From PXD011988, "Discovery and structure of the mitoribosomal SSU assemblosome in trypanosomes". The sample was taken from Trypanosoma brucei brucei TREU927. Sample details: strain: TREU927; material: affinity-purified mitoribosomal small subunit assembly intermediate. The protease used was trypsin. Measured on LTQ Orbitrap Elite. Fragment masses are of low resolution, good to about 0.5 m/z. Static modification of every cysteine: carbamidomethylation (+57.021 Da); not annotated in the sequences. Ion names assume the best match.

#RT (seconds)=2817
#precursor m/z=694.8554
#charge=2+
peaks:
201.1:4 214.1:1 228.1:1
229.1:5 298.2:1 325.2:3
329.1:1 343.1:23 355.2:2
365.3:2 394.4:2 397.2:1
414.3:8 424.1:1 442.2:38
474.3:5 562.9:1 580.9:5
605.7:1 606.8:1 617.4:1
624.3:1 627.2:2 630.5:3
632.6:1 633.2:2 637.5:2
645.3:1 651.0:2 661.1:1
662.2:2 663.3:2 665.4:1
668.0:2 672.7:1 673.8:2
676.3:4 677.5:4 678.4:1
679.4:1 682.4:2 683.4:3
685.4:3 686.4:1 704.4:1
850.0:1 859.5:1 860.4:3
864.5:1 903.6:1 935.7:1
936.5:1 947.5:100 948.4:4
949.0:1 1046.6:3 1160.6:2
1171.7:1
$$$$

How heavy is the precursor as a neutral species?
The calculation (m/z − 1.00728) × 2 returns 1387.696 Da.

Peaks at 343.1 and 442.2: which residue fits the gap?
The gap is 99.1, which matches valine (V), residue mass 99.1.

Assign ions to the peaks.
947.5: y9, 474.3: y9^2, 1046.6: y10 +V, 1160.6: y11 +N, 580.9: y11^2, 229.1: b2 +DI, 343.1: b3 +N, 442.2: b4 +V, 325.2: b3-18, 414.3: a4, 948.4: y9+i

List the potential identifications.
1. DINVPEDGLAFAK [very high, 99%]

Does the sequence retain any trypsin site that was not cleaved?
There are none.